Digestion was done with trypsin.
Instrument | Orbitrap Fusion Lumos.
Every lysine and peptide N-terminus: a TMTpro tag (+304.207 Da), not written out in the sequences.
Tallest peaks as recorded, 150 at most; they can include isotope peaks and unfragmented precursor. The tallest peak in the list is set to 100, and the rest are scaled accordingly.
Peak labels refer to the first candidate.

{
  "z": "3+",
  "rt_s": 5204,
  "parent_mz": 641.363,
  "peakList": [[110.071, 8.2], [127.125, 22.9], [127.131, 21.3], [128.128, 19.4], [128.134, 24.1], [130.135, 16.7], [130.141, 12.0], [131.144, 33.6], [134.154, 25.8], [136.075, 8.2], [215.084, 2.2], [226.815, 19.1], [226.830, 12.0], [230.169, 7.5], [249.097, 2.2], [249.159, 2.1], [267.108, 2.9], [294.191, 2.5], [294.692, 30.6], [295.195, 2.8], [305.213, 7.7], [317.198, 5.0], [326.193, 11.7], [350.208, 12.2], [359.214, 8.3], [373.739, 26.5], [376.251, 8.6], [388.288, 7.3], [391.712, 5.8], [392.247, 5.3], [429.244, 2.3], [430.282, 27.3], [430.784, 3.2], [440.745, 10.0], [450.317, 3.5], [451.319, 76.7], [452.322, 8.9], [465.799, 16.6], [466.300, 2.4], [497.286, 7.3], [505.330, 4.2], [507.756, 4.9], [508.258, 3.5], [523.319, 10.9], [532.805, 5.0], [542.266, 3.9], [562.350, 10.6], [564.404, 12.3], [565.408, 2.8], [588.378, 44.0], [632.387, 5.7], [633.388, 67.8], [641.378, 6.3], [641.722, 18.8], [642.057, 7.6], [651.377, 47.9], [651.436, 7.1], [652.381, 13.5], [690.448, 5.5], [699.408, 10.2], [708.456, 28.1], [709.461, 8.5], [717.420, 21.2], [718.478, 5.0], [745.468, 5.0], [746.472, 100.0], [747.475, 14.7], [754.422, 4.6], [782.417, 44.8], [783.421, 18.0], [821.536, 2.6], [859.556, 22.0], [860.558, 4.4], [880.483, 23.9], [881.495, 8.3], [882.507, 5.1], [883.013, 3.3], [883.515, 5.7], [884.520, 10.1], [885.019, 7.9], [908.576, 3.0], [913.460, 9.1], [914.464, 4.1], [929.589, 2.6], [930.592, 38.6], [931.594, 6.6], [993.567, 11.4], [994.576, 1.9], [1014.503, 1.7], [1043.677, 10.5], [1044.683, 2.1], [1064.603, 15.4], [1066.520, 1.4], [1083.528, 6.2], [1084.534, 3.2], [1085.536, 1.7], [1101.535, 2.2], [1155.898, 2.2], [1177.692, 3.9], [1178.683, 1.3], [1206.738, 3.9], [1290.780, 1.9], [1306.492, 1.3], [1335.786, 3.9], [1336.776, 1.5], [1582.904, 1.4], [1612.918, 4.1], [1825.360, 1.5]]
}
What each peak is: [(451.319, "y1"), (564.404, "y2"), (651.436, "y3"), (708.456, "y4"), (821.536, "y5"), (908.576, "y6"), (376.251, "b1"), (523.319, "b2"), (651.377, "b3"), (782.417, "b4"), (913.460, "b5"), (1014.503, "b6"), (1101.535, "b7"), (690.448, "y4-H2O"), (1083.528, "b7-H2O"), (754.422, "a4"), (305.213, "cleaved tag"), (127.125, "tag reporter"), (127.131, "tag reporter"), (128.128, "tag reporter"), (128.134, "tag reporter"), (130.135, "tag reporter"), (130.141, "tag reporter"), (131.144, "tag reporter"), (134.154, "tag reporter"), (452.322, "y1 13C"), (565.408, "y2 13C"), (652.381, "b3 13C"), (709.461, "y4 13C"), (783.421, "b4 13C"), (914.464, "b5 13C"), (1084.534, "b7-H2O 13C"), (1085.536, "b7-H2O 13C2")]
Top hit: AFQMMTSLGSLK
ID confidence: confident
Molecular formula: C73[13C]14H146N16[15N]4O23S2
Theoretical neutral mass: 1921.0662 Da
Intensity explained: 39%
Neutral mass: 1921.067 Da
Stretches of unproven order: none